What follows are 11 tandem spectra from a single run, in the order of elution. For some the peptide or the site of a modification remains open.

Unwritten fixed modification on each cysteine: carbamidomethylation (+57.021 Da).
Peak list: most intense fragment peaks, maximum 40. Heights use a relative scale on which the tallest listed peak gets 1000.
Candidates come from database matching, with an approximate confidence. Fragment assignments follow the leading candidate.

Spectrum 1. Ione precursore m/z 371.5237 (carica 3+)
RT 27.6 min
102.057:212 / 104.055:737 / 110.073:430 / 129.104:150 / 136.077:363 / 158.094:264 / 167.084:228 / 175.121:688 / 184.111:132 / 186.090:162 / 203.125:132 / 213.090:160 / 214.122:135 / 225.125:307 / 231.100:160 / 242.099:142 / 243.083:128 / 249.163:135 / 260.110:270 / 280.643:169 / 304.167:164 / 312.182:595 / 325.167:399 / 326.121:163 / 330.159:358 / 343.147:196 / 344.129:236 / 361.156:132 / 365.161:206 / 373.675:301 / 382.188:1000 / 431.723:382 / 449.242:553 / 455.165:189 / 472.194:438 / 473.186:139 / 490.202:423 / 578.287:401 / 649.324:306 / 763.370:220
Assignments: 175.121 y1 +R, 304.167 y2 +E, 158.094 y1-NH3, 249.163 a2, 104.055 imm(M), 136.077 imm(Y)
Top candidate: YISAMKDER
Conf.: 90%
Competing matches: nothing close

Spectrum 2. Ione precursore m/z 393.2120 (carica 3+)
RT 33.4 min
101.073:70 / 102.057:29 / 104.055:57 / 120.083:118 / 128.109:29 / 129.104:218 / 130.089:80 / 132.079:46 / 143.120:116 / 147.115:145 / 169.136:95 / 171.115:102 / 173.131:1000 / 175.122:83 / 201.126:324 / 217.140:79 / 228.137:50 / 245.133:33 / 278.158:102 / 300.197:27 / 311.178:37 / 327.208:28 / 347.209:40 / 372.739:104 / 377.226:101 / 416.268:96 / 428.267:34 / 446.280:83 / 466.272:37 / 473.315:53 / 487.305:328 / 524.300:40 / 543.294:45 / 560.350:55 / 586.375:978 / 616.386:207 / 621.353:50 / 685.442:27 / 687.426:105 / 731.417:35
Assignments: 147.115 y1 +K, 278.158 y2 +M, 377.226 y3 +V, 524.300 y4 +F, 621.353 y5 +P, 311.178 y5^2+, 129.104 y1-H2O, 130.089 y1-NH3, 101.073 imm(Q), 102.057 imm(E), 104.055 imm(M), 120.083 imm(F)
Top candidate: NQGKEPFVMK
Conf.: 90%
Competing matches: nothing close

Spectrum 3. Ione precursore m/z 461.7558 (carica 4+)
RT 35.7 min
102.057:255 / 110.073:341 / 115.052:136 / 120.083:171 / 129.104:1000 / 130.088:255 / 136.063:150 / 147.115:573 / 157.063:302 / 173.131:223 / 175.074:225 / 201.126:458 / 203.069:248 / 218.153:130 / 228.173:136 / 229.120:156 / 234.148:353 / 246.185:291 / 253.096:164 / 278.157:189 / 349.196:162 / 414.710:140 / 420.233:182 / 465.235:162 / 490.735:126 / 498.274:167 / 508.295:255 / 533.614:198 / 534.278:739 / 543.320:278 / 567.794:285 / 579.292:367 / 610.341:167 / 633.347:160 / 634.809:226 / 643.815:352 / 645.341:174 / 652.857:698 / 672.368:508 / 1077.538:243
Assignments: 147.115 y1 +K, 246.185 y2 +V, 498.274 y4 +HD, 567.794 b12^2+, 533.614 b16^3+, 129.104 y1-H2O, 130.088 y1-NH3, 228.173 y2-H2O, 110.073 imm(H)
Top candidate: DTSLRVPHGGGGIVHDVK
Conf.: 90%
Competing matches: nothing close

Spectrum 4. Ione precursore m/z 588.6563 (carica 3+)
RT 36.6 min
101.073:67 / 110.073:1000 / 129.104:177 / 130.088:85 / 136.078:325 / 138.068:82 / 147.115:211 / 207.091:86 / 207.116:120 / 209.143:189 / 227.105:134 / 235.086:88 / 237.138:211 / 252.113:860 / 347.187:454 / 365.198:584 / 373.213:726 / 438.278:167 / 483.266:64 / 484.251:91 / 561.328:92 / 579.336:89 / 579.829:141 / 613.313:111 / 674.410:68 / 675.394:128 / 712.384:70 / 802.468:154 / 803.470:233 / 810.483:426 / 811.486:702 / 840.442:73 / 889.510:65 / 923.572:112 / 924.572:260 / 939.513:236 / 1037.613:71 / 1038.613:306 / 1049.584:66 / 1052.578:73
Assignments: 147.115 y1 +K, 889.510 y8, 1052.578 y9 +Y, 613.313 b6, 712.384 b7 +V, 129.104 y1-H2O, 130.088 y1-NH3, 101.073 imm(Q), 136.078 imm(Y)
Top candidate: KNGQNAVYTIDIDGKK
Conf.: 90%
Competing matches: nothing close
Likely co-fragmented peptide: HNIPVLQPEK [z=2] - 252.113 b2, 365.198 b3, 373.213 y3, 674.410 b6, 802.468 b7, 810.483 y7, 923.572 y8, 1037.613 y9

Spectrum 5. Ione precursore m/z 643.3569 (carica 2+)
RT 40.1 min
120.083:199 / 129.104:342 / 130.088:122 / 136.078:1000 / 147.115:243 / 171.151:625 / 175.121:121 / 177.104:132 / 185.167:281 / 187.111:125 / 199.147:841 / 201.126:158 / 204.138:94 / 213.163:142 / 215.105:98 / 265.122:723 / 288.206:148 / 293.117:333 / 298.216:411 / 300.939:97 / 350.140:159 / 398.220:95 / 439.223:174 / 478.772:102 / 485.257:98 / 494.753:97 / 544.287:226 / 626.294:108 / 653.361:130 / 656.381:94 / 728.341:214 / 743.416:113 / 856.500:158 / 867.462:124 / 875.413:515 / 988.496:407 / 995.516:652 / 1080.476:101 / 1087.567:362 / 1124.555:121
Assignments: 147.115 y1 +K, 398.220 y3 +HN, 485.257 y4 +S, 728.341 y6 +NE, 875.413 y7 +F, 988.496 y8 +L, 494.753 y8^2+, 1087.567 y9 +V, 544.287 y9^2+, 199.147 b2 +VV, 298.216 b3 +V, 129.104 y1-H2O, 130.088 y1-NH3, 171.151 a2, 185.167 internal VL-CO, 213.163 internal VL, 120.083 imm(F)
Top candidate: VVVLFNESHNK
Conf.: 99%
Competing matches: nothing close
Likely co-fragmented peptide: YEGADVTIYEK [z=2] - 293.117 b2, 350.140 b3, 439.223 y3, 653.361 y5, 867.462 y7, 995.516 y9, 1124.555 y10

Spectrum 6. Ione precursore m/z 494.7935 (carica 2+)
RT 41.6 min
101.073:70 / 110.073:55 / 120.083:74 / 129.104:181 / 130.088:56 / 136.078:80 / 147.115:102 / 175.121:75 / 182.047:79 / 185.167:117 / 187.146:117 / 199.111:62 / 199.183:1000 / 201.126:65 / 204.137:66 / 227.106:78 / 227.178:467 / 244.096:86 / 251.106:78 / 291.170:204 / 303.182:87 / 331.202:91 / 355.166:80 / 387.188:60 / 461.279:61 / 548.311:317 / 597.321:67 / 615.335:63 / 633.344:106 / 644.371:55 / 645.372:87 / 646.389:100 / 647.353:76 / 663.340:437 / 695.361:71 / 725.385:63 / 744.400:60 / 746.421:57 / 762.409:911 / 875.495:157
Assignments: 147.115 y1 +K, 204.137 y2 +G, 291.170 y3 +S, 461.279 y5 +GL, 548.311 y6 +S, 663.340 y7 +D, 762.409 y8 +V, 875.495 y9 +L, 227.178 b2 +LL, 129.104 y1-H2O, 130.088 y1-NH3, 744.400 y8-H2O, 199.183 a2, 201.126 internal LS
Top candidate: LLVDSGLSGK
Conf.: 99%
Competing matches: nothing close

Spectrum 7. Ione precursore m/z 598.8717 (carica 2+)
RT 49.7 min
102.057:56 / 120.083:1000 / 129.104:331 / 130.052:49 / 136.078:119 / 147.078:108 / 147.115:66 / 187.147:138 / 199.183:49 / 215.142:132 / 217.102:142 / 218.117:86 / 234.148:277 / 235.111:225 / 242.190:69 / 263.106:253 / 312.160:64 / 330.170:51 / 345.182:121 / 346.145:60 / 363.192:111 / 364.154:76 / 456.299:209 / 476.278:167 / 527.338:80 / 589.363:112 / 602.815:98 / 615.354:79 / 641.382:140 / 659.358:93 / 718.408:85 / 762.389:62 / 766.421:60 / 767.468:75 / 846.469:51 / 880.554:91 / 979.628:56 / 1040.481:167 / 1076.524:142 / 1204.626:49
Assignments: 147.078 y1 +Q, 218.117 y2 +A, 767.468 b7, 880.554 b8 +I, 979.628 b9 +V, 130.052 y1-NH3
Top candidate: VLRPAMVIVAQ
Conf.: 90%
Competing matches: nothing close

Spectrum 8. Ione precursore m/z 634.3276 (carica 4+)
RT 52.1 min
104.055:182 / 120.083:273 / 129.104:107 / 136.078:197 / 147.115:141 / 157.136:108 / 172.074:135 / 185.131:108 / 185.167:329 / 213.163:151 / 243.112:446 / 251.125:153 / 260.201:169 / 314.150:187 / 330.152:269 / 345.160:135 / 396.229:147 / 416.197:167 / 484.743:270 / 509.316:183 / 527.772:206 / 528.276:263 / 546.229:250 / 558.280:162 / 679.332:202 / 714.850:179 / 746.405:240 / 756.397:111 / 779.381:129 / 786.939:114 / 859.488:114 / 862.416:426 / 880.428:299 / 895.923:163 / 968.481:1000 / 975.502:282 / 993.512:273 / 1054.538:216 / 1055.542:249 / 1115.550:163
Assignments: 147.115 y1 +K, 260.201 y2 +I, 756.397 y6, 968.481 y8 +PD, 484.743 y8^2+, 1115.550 y9 +F, 558.280 y9^2+, 679.332 y12^2+ +GNA, 714.850 y13^2+ +A, 779.381 b7, 880.428 b8 +T, 993.512 b9 +I, 129.104 y1-H2O, 862.416 b8-H2O, 975.502 b9-H2O, 157.136 internal IA-CO, 172.074 internal GN, 185.131 internal IA, 243.112 internal AGN, 314.150 internal AGNA, 120.083 imm(F)
Top candidate: ENIHDGLTIIAGNAFPDTHEEIK
Conf.: 90%
Competing matches: nothing close

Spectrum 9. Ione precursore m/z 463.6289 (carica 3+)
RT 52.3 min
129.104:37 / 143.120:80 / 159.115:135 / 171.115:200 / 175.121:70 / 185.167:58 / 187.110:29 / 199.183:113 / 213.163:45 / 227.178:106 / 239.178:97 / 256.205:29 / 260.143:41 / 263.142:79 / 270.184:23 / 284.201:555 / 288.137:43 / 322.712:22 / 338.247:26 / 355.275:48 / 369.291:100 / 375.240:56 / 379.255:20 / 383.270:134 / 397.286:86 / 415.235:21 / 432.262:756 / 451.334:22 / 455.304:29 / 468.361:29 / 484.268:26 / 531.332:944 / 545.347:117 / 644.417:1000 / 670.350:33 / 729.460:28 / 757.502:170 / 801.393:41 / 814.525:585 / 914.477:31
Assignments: 729.460 y7, 644.417 y12^2+
Top candidate: TGLLFKPALTSLK
Conf.: 60%
Competing matches: something unlisted (40%)

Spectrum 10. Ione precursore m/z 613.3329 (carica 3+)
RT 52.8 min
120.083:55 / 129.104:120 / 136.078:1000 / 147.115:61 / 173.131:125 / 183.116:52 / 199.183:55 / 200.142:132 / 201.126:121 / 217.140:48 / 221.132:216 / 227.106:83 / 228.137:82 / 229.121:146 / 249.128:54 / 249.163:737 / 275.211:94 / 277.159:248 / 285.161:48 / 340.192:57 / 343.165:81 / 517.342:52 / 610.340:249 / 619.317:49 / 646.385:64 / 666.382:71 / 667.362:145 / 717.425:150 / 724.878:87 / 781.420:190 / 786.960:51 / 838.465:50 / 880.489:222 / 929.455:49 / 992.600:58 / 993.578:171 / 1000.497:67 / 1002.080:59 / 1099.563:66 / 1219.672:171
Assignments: 147.115 y1 +K, 275.211 y2 +K, 517.342 y4 +IE, 646.385 y5 +E, 717.425 y6 +A, 880.489 y7 +Y, 993.578 y8 +L, 1219.672 y10 +PE, 610.340 y10^2+, 667.362 y11^2+ +N, 724.878 y12^2+ +D, 781.420 y13^2+ +L, 277.159 b2 +YL, 619.317 b5 +LDN, 129.104 y1-H2O, 249.163 a2, 201.126 internal LD-CO, 227.106 internal PE, 229.121 internal LD, 340.192 internal PEL, 343.165 internal LDN, 136.078 imm(Y)
Top candidate: YLLDNPELYAEIEKK
Conf.: 99%
Competing matches: nothing close
Likely co-fragmented peptide: NLGIQTIVAATESGHTAR [z=3] - 228.137 b2, 285.161 b3, 929.455 y9, 1000.497 y10, 1099.563 y11

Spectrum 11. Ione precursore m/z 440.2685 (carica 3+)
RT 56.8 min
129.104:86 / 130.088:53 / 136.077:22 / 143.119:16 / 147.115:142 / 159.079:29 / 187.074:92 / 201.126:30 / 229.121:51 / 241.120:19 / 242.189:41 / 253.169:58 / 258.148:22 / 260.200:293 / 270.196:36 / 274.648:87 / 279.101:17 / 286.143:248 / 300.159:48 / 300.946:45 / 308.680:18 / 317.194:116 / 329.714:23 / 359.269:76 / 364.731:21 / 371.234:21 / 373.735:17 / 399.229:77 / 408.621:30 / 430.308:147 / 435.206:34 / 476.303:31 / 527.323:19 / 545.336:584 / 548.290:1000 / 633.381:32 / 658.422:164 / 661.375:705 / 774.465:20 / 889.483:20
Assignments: 147.115 y1 +K, 260.200 y2 +L, 359.269 y3 +V, 430.308 y4 +A, 545.336 y5 +D, 658.422 y6 +I, 329.714 y6^2+, 270.196 b2 +IR, 548.290 b4 +YD, 274.648 b4^2+, 661.375 b5 +I, 774.465 b6 +I, 889.483 b7 +D, 129.104 y1-H2O, 130.088 y1-NH3, 242.189 y2-H2O, 527.323 y5-H2O, 253.169 b2-NH3, 633.381 a5, 159.079 internal DA-CO, 187.074 internal DA, 201.126 internal DI-CO, 229.121 internal DI, 279.101 internal YD, 286.143 internal DAV, 300.159 internal IDA, 399.229 internal IDAV, 435.206 internal RYD, 136.077 imm(Y)
Top candidate: IRYDIIDAVLK
Conf.: 99%
Competing matches: nothing close

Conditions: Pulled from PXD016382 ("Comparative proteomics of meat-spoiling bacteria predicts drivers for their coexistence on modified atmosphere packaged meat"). The sample: material: bacterial cells; medium: meat simulation medium; time: exponential growth phase. Proteolysis was carried out with trypsin. MS instrument: Q Exactive HF-X | fragmentation: HCD.